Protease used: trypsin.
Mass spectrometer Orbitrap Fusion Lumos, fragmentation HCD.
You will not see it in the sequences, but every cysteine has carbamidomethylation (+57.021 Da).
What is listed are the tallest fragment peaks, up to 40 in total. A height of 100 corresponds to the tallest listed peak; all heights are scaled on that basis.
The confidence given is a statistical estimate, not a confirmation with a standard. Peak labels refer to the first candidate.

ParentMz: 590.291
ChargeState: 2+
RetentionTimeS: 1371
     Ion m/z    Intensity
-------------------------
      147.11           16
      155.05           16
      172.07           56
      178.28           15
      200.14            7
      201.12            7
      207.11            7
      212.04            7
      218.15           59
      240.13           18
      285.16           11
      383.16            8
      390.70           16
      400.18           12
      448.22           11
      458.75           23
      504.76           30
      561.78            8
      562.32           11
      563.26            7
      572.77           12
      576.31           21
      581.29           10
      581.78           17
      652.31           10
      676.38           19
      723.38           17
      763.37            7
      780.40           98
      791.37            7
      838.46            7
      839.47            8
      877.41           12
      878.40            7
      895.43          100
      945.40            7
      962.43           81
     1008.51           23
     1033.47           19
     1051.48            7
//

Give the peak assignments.
895.43 = y8 | 780.40 = y7 | 962.43 = b9 | 218.15 = y2 | 172.07 = b2 | 504.76 = y9++ | 1008.51 = y9 | 576.31 = y5 | 1033.47 = b10 | 581.78 = prec-NH3++ | 723.38 = y6 | 390.70 = y7++ | 155.05 = b2-NH3 | 147.11 = y1 | 877.41 = y8-H2O | 400.18 = b4 | 285.16 = b3 | 448.22 = y8++ | 581.29 = prec-H2O++ | 561.78 = y10++ | 383.16 = b4-NH3 | 945.40 = b9-NH3 | 763.37 = y7-NH3 | 200.14 = y2-H2O | 201.12 = y2-NH3 | 878.40 = y8-NH3

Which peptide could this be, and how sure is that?
GNLDGFSRDAK (99%)

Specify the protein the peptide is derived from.
Synergin gamma (SYNRG, Q9UMZ2, Homo sapiens), residues 174 to 184; it is shared, with other genes numbering 1.

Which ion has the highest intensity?
m/z 895.43 is labelled y8, which refers to the last 8 residues (DGFSRDAK), charge 1+.

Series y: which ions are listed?
y1, y2, y5, y6, y7, y8, y9 and y10.